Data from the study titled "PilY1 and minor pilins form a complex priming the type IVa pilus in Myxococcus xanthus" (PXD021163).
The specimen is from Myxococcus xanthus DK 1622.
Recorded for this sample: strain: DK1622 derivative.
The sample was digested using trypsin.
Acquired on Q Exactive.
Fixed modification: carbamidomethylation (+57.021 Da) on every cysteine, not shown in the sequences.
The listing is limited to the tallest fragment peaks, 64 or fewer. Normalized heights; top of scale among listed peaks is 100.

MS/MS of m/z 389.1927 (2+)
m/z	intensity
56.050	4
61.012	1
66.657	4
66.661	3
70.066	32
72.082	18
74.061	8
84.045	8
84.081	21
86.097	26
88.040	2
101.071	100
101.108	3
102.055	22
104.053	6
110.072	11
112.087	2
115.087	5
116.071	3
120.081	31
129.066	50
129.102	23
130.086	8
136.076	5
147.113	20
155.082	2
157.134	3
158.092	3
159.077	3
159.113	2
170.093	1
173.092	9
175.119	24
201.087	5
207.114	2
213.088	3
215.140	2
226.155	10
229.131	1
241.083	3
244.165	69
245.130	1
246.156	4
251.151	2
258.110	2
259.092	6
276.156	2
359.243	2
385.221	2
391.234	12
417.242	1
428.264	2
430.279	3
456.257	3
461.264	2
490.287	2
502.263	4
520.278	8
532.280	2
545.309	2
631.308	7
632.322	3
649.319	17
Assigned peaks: {"70.066": "Imm-P", "84.045": "Imm-E-H2O", "84.081": "Imm-K-NH3", "101.071": "a2", "101.108": "Imm-K", "102.055": "Imm-E", "120.081": "Imm-F", "129.066": "b2", "129.102": "y1-H2O", "130.086": "y1-NH3", "147.113": "y1", "173.092": "int AE-CO", "201.087": "int AE", "226.155": "y2-H2O", "241.083": "int EE-H2O", "244.165": "y2", "245.130": "int FP", "258.110": "b3", "259.092": "int EE", "391.234": "y3", "502.263": "y4-H2O", "520.278": "y4", "631.308": "y5-H2O", "649.319": "y5"}
Proposed sequence: GAEEFPK
Reliability: 99%
Calculated mass: 776.3705 Da; Precursor mass error: +0.5 ppm; Intensity explained: 73%; Backbone bonds with an ion: 5 of 6; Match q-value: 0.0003; Protein: Dipeptidyl-peptidase (MXAN_3774, Q1D5W7); Residues: 410-416; Protein's organism: Myxococcus xanthus; Residues the ladder does not order: G1-A2